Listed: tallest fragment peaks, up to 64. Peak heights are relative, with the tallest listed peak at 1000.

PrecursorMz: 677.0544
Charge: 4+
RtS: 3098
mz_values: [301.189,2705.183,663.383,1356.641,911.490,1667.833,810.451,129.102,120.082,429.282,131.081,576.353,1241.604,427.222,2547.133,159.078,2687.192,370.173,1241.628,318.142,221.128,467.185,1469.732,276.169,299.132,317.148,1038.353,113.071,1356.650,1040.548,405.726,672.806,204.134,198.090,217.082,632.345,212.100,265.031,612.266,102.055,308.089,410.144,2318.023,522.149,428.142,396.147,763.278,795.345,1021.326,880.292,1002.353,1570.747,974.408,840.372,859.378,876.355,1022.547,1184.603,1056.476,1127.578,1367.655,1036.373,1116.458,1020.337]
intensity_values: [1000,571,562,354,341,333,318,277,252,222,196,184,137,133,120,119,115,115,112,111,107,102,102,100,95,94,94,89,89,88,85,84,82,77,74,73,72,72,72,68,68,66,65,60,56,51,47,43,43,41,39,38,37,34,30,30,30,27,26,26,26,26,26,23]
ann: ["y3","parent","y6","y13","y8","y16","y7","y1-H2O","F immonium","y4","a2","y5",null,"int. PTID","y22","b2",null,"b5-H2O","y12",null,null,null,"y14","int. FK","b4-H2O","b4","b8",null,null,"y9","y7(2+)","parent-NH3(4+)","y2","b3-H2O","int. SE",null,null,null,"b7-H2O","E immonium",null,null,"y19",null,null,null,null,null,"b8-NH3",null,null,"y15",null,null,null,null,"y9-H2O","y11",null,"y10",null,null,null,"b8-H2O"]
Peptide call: GTGTANQC[+305.0682]PTIDGGSETFSFKPGK
Assignment confidence: fairly confident
PTMs: glutathionylation on C8 | Precursor error: +5.2 ppm | Explained intensity: 80% | Source protein: Oxygen-evolving enhancer protein 1-1, chloroplastic (PSBO1, P23321) | Position in protein: 107-130 | Neutral mass: 2704.188 Da | Order not shown by the fragments: G1-T2, G3-T4, N6-C8, G23-K24

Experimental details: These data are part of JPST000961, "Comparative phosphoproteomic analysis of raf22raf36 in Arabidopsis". The sample was sourced from Arabidopsis thaliana. Phosphopeptide-enriched protein digests from Arabidopsis plants analysed by LC-MS/MS on a TripleTOF 5600. Proteins were proteolysed with trypsin. Instrument | TripleTOF 5600.